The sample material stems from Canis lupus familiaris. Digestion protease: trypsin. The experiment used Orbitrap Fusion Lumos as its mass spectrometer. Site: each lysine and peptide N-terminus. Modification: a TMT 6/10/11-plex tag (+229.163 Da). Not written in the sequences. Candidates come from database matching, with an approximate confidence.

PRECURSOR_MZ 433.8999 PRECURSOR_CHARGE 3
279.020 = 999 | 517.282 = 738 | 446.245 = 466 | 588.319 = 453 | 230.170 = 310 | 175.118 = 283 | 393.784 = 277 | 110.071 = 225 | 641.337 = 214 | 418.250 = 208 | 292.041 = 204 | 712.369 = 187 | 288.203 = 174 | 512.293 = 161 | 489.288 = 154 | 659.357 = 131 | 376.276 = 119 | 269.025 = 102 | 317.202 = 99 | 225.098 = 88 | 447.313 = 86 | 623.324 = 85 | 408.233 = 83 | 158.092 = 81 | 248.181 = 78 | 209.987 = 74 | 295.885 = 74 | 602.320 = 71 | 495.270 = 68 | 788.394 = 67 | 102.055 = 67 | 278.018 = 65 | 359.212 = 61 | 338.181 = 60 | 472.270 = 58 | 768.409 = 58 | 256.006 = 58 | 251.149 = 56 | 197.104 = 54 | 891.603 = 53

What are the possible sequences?
SEAAAESHLR - 0.99

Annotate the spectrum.
imm E = 102.055; imm H = 110.071; y1-NH3 = 158.092; y1 = 175.118; internal-SH-CO = 197.104; internal-SH = 225.098; whole tag = 230.170; internal-HL = 251.149; y2 = 288.203; b1 = 317.202; internal-SHL = 338.181; y3-NH3 = 408.233; a2 = 418.250; b2 = 446.245; a3 = 489.288; y4-NH3 = 495.270; y4 = 512.293; b3 = 517.282; b4 = 588.319; y5-H2O = 623.324; y5 = 641.337; b5 = 659.357; y6 = 712.369; b6 = 788.394

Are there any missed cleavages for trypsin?
No.

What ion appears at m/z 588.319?
The annotation at m/z 588.319 is b4, which stands for the first 4 residues (SEAA), charge 1+.